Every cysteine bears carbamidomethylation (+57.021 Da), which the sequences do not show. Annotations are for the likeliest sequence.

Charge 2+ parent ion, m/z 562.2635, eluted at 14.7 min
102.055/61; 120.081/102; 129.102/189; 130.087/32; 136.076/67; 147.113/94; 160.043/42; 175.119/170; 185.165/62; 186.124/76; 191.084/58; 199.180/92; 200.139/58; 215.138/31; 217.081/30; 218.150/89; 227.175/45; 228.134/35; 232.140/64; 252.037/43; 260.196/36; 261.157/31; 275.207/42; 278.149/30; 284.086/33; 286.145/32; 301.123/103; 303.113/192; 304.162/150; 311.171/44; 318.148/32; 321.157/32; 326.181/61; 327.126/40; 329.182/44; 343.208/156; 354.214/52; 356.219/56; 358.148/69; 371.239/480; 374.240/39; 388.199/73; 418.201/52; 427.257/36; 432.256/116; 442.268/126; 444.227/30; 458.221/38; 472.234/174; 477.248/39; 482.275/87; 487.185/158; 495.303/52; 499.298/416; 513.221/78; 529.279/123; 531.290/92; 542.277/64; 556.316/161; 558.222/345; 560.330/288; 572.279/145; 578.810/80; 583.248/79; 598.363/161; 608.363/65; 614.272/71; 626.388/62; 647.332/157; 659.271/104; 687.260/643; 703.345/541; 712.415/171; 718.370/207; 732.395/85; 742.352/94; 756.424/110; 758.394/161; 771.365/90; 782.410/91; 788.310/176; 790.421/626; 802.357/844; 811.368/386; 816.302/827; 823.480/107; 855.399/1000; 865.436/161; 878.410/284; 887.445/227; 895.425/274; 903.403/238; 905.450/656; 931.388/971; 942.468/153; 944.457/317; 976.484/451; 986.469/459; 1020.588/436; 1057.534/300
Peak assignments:
mz,ion
175.12,y(1) +R
343.21,y(3) +PA
556.32,y(5) +NV
790.42,y(7) +SF
905.45,y(8) +D
976.48,y(9) +A
326.18,y(3)-17
931.39,b(9)-18
191.08,a(2)
311.17,internal-NVP
120.08,imm(F)
Ranking:
1) M(ox)ADSFNVPAR [very high, 99%]
Molecular formula: C47H74N14O16S | Calculated mass: 1122.5128 Da | Precursor mass error: -0.3 ppm | Explained intensity: 19% | Source protein: Acetolactate synthase (PPAR00522_LOCUS22260, A0A7S0YXN6) | Protein positions: 606-615 | Order not fixed by the main ion series: S4-F5, N6-V7, P8-A9

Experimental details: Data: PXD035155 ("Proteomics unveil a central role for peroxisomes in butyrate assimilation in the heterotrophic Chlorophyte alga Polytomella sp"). organism=Polytomella sp. SAG 198.80. Experimental condition: strain: SAG 198.80; material: cells; medium: HAP medium with acetate (1 gC/L); time: exponential growth phase. Enzymatic digestion was performed using trypsin. Instrument used: Q Exactive HF.